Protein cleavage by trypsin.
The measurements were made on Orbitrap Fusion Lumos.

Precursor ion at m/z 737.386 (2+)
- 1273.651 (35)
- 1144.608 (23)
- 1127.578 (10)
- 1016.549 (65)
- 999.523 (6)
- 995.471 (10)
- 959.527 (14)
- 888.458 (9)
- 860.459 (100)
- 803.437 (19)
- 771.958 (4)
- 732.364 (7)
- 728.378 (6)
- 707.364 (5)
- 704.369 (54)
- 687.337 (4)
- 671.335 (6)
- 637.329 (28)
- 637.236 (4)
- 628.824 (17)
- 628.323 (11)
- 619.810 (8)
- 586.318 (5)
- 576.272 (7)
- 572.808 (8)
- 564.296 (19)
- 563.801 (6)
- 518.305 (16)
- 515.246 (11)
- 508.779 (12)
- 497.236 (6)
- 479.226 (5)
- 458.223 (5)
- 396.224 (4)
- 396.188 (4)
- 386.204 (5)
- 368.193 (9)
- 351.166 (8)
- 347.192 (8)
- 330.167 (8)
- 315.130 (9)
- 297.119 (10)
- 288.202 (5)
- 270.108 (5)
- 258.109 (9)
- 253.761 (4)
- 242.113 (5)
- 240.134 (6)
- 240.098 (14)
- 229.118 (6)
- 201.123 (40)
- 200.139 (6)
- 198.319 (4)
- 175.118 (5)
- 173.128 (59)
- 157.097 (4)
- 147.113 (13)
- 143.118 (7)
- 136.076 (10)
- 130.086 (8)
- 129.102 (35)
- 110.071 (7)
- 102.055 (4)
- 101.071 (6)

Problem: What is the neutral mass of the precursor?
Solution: From (m/z − 1.00728) × 2 we get 1472.757 Da.

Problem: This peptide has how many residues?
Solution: 14 amino acid residues.

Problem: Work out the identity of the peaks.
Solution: 147.113 y1, 518.305 y4, 704.369 y6, 803.437 y7, 860.459 y8, 959.527 y9, 1016.549 y10, 508.779 y10^2, 1144.608 y11, 572.808 y11^2, 1273.651 y12, 637.329 y12^2, 201.123 b2, 330.167 b3, 458.223 b4, 515.246 b5, 671.335 b7, 129.102 y1-H2O, 130.086 y1-NH3, 687.337 y6-NH3, 999.523 y10-NH3, 1127.578 y11-NH3, 563.801 y11-H2O^2, 564.296 y11-NH3^2, 628.323 y12-H2O^2, 497.236 b5-H2O, 173.128 a2, 728.378 prec-H2O^2, 157.097 int(GV), 229.118 int(VE), 240.098 int(EQ-H2O), 258.109 int(EQ), 297.119 int(EQG-H2O), 315.130 int(EQG), 101.071 imm(Q), 102.055 imm(E)

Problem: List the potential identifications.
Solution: TVEQGVGVGETNRK (prob. 0.99)

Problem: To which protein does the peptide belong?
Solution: Hemin-binding protein (PIOMA14_I_1548, A0A0S3UKL2), residues 263 to 276; it is shared, with other genes numbering 11.

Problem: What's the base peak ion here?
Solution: The peak at m/z 860.459 is the ion y8, which here means the last 8 residues (GVGETNRK), charge 1+.

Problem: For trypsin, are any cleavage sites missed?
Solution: The peptide has 1, after R13.